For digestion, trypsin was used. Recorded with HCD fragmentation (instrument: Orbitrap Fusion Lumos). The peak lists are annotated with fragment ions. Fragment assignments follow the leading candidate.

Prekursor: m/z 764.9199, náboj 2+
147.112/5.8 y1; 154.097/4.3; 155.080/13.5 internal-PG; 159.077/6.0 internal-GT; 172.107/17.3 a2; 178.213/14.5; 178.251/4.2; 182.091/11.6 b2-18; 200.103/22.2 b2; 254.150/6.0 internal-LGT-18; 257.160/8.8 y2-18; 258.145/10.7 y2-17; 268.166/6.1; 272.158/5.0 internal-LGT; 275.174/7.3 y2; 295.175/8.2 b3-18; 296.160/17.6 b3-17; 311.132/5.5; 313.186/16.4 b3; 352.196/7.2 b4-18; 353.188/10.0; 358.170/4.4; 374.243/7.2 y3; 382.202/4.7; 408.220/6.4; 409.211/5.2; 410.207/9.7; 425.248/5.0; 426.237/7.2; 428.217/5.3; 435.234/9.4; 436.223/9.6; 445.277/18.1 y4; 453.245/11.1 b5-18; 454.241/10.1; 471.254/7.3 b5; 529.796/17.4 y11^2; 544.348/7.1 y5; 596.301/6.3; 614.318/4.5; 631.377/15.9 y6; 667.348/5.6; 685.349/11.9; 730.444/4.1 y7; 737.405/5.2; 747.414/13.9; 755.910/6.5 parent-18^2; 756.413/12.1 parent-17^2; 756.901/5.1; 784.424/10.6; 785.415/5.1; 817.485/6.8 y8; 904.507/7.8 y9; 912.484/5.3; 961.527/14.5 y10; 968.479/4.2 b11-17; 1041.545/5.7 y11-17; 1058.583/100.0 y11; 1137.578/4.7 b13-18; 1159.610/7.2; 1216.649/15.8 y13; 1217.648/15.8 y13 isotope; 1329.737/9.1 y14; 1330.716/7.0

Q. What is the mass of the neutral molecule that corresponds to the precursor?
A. 1527.825 Da, the result of (m/z minus 1.00728) times 2.

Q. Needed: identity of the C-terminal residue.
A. That is lysine (K).

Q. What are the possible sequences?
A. QALGTPGSSVSVAVQK
Estimated confidence: 0.99

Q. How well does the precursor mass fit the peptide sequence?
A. theoretical_mz=764.9201; error=-0.3 ppm.

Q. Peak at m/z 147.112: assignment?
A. m/z 147.112 is identified as y1, representing the last residue (K), charge 1+.

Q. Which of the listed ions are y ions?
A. y1, y2, y3, y4, y5, y6, y7, y8, y9, y10, y11, y13 and y14.